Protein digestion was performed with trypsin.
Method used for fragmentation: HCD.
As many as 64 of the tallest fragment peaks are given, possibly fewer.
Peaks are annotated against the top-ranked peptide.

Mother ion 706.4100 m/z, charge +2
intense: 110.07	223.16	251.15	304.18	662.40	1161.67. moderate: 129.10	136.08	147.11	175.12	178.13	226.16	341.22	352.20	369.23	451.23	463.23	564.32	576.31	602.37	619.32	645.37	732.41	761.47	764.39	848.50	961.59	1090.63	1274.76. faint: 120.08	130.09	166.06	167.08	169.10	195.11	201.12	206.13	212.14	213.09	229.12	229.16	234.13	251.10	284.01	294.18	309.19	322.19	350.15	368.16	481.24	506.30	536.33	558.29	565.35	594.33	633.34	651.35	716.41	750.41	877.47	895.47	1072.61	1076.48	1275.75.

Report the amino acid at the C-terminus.
Arginine, R.

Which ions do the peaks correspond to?
175.12 (y1 +R); 369.23 (y3 +PP); 565.35 (y5 +PV); 662.40 (y6 +P); 761.47 (y7 +V); 848.50 (y8 +S); 961.59 (y9 +L); 1090.63 (y10 +E); 1161.67 (y11 +A); 1274.76 (y12 +L); 251.15 (b2 +HL); 322.19 (b3 +A); 451.23 (b4 +E); 564.32 (b5 +L); 651.35 (b6 +S); 750.41 (b7 +V); 352.20 (y3-NH3); 645.37 (y6-NH3); 304.18 (b3-H2O); 633.34 (b6-H2O); 732.41 (b7-H2O); 223.16 (a2); 536.33 (a5); 195.11 (internal PP); 201.12 (internal LS); 294.18 (internal VPP); 110.07 (immonium H)

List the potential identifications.
HLAELSVPPVPPR
Reliability: 0.99
Not ruled out: nothing close

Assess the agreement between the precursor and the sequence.
The error is +5.0 ppm, given a calculated m/z of 706.4064.

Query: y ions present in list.
y1, y3, y5, y6, y7, y8, y9, y10, y11 and y12.

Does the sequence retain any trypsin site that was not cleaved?
Zero missed sites.